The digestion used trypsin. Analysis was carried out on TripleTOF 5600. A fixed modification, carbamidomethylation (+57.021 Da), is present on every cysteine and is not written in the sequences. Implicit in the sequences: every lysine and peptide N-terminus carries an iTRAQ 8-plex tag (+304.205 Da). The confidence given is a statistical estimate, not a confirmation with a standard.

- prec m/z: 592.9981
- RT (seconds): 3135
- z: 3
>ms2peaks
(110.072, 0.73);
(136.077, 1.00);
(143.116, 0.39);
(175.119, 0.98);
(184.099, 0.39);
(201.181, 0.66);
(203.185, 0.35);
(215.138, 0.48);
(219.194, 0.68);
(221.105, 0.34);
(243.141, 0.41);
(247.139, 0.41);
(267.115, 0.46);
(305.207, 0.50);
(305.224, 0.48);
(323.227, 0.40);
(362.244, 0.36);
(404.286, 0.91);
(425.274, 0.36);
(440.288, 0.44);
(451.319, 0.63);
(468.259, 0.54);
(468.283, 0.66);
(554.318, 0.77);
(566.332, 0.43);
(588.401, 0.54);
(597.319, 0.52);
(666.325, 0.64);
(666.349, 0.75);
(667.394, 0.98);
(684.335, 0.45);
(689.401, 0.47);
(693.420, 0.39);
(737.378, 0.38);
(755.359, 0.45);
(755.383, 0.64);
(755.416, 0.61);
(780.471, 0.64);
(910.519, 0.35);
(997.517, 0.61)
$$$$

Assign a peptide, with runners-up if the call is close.
YESALELIEHLR
Estimated confidence: 0.99

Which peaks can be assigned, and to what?
175.119 -> y1 | 667.394 -> y5 | 780.471 -> y6 | 468.283 -> b1 | 597.319 -> b2 | 755.383 -> b4 | 997.517 -> b6 | 666.349 -> b3-H2O | 737.378 -> b4-H2O | 440.288 -> a1 | 110.072 -> immonium H | 136.077 -> immonium Y

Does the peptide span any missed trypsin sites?
Missed sites: 0.

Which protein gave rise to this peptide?
Methyltransferase type 11 domain-containing protein (Ahy_B04g069056, A0A444ZBJ0), residues 254 to 265; number of other genes with the same peptide: 1.